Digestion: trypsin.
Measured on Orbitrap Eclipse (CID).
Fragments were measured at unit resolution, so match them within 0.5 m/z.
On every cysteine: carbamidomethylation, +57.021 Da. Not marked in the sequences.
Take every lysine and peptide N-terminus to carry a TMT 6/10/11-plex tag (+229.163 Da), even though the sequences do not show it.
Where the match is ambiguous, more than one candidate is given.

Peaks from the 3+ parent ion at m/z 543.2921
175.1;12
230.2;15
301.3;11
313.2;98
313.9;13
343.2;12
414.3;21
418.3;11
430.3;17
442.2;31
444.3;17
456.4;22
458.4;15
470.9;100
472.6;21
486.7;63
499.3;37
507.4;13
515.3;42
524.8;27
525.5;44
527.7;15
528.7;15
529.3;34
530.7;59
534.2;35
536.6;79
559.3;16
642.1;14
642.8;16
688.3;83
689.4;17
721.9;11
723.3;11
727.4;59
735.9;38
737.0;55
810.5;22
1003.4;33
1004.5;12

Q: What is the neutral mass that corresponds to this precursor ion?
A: Taking the proton mass 1.00728 off the m/z and then multiplying by 3 gives 1626.854 Da.

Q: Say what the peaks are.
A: 175.1 is y1 | 414.3 is y6++ | 470.9 is y7++ | 642.8 is y10++ | 559.3 is b3 | 688.3 is b4 | 1003.4 is b7 | 727.4 is b10++ | 418.3 is a2 | 313.2 is y2-H2O or y4++ | 689.4 is b4 isotope | 1004.5 is b7 isotope

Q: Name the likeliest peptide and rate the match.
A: DTLEISDFFRR
Confidence in the match: 0.99